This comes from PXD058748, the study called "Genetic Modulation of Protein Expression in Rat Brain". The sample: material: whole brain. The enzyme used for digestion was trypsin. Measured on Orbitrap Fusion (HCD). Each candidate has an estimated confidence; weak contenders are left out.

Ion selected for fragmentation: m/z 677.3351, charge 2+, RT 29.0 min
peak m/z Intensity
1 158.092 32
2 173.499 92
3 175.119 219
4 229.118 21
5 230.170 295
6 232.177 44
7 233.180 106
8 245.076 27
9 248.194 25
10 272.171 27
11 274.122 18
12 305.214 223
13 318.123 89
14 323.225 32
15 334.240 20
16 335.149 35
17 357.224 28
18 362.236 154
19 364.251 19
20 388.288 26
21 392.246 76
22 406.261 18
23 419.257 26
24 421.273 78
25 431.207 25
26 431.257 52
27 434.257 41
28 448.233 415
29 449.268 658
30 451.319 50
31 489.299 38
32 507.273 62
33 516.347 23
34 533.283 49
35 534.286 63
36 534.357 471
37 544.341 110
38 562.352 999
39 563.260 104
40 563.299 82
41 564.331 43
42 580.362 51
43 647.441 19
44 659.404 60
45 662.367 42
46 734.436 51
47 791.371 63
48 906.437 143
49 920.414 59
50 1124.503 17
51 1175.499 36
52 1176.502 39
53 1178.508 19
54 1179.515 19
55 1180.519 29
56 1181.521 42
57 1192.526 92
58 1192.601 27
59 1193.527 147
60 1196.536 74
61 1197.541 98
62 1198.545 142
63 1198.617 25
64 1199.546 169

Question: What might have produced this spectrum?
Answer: [TMTpro]-EEVEDLC[Carbamidomethyl]R
Probability: 99%

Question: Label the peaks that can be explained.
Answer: 158.092 y1-NH3; 175.119 y1; 305.214 cleaved tag; 318.123 y2-NH3; 335.149 y2; 406.261 a1; 431.207 y3-NH3; 434.257 b1; 448.233 y3; 563.260 y4; 563.299 b2; 662.367 b3; 791.371 y6; 906.437 b5; 920.414 y7

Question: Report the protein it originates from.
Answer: Delta-1-pyrroline-5-carboxylate synthase (Aldh18a1, A0A8I6AAN3), residues 540 to 547.

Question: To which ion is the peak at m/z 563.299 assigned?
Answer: Assignment for m/z 563.299: b2, i.e. the first 2 residues (EE), charge 1+.

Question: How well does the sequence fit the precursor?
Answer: Compared with the calculated m/z (677.3356), the error amounts to -0.8 ppm.